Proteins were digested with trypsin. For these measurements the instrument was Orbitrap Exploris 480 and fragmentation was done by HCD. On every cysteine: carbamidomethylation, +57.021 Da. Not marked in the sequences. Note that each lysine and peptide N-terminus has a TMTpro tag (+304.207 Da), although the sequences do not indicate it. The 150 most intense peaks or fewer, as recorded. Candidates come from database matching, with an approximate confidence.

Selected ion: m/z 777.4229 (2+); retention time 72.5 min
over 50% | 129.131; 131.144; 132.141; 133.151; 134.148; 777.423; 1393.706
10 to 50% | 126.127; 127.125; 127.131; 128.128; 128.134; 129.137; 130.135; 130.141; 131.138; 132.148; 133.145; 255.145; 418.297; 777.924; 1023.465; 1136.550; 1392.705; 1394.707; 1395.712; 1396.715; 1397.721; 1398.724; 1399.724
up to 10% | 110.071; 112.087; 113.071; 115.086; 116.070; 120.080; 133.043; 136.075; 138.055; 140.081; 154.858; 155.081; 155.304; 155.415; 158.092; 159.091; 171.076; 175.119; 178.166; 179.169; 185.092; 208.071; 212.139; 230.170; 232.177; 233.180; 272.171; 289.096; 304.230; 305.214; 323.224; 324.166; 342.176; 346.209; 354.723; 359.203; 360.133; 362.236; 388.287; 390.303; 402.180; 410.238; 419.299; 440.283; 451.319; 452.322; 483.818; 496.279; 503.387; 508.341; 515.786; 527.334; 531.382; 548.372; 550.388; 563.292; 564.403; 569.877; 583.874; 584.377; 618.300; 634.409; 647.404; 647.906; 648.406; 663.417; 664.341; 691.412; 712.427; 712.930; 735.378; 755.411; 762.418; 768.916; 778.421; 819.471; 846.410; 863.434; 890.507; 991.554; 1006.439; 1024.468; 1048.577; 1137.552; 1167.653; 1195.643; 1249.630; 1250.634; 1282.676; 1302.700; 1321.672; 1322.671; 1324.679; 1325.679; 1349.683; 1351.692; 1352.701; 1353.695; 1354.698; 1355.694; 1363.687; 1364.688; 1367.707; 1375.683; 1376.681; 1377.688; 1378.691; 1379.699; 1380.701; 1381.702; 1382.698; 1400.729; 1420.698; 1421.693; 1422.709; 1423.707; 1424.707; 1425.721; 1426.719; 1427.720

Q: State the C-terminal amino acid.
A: Arginine [R].

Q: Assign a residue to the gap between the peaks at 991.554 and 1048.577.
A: The residue mass of glycine (G) is 57.021, which matches the gap of 57.023.

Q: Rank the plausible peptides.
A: LICQATGFSPR [99%]

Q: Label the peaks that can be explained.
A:
y1 175.119
y2 272.171
y3 359.203
y5 563.292
y6 664.341
y7 735.378
y8 863.434
y9 1023.465
y10 1136.550
b1 418.297
b2 531.382
b3 691.412
b4 819.471
b5 890.507
b6 991.554
b7 1048.577
b8 1195.643
b9 1282.676
y1-NH3 158.092
y2-NH3 255.145
y3-NH3 342.176
y8-NH3 846.410
y9-NH3 1006.439
a1 390.303
a2 503.387
a3 663.417
a8 1167.653
prec-NH3^2 768.916
prec^2 777.423
internal CQA 360.133
internal ICQ 402.180
R-NH3 immonium 112.087
F immonium 120.080
C(cam) immonium 133.043
tag ion 305.214
reporter ion 126.127
reporter ion 127.125
reporter ion 127.131
reporter ion 128.128
reporter ion 128.134
reporter ion 129.131
reporter ion 129.137
reporter ion 130.135
reporter ion 130.141
reporter ion 131.138
reporter ion 131.144
reporter ion 132.141
reporter ion 132.148
reporter ion 133.145
reporter ion 133.151
reporter ion 134.148
b1 iso1 419.299
prec^2 iso1 777.924
prec^2 iso2 778.421
y9 iso1 1024.468
y10 iso1 1137.552

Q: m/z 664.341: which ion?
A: The peak at m/z 664.341 is y6: the last 6 residues (TGFSPR), charge 1+.

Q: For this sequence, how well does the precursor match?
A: Error in ppm: -2.8 (calculated m/z 777.4251).

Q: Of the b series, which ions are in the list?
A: b1, b2, b3, b4, b5, b6, b7, b8 and b9.

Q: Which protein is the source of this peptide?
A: Immunoglobulin heavy constant mu (IGHM, P01871), residues 132 to 142; it is shared, with other genes numbering 1.